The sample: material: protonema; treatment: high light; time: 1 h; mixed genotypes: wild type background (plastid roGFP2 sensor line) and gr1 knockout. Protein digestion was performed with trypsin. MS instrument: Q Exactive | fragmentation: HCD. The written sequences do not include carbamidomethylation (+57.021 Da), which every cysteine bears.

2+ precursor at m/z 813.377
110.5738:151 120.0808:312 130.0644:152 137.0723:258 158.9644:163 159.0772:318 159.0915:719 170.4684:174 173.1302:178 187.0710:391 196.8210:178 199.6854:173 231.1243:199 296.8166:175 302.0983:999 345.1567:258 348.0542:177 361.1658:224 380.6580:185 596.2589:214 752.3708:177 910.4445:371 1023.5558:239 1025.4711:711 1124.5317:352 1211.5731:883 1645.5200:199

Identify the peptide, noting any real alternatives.
GEDLSVDSAFIEGMR 0.99

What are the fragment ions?
y6 = 752.37 | y8 +SA = 910.44 | y9 +D = 1025.47 | y10 +V = 1124.53 | y11 +S = 1211.57 | b2 +GE = 187.07 | b3 +D = 302.10 | a2 = 159.08 | F immonium = 120.08

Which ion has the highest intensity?
m/z 302.0983 represents b3, namely the first 3 residues (GED), charge 1+.

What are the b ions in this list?
b2 and b3.

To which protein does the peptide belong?
Puromycin-sensitive aminopeptidase (LOC112286615, A0A7I4FVG3), residues 609 to 623.

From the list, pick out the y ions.
y6, y8, y9, y10 and y11.